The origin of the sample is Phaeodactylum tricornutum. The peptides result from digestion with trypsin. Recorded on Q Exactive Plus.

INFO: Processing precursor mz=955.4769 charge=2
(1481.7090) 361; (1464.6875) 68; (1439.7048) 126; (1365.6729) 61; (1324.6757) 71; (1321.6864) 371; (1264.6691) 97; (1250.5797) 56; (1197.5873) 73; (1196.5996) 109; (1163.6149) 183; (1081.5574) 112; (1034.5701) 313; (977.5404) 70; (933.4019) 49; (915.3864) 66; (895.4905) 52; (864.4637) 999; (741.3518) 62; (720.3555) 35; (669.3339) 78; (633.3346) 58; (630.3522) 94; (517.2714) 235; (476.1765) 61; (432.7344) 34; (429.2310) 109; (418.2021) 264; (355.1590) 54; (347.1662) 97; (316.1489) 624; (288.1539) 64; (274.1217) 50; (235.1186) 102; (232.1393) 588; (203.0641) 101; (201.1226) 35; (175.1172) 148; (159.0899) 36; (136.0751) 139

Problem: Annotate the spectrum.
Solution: 175.1172 is y1 +R, 232.1393 is y2 +G, 347.1662 is y3 +D, 418.2021 is y4 +A, 517.2714 is y5 +V, 630.3522 is y6 +L, 864.4637 is y8 +PH, 977.5404 is y9 +L, 1034.5701 is y10 +G, 1163.6149 is y11 +E, 1264.6691 is y12 +T, 1321.6864 is y13 +G, 1481.7090 is y14 +C(cam), 741.3518 is y14 2+, 203.0641 is b2 +SD, 316.1489 is b3 +L, 429.2310 is b4 +L, 933.4019 is b9, 1464.6875 is y14-NH3, 915.3864 is b9-H2O, 288.1539 is a3, 235.1186 is internal-PH, 274.1217 is internal-LC(cam), 633.3346 is internal-PHLVAD

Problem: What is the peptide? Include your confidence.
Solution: SDLLC(cam)GTEGLPHLVADGR
Confidence: 0.99

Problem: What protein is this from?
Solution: Photosystem I reaction center subunit III (psaF, A0A6B9XQR9), residues 83 to 100.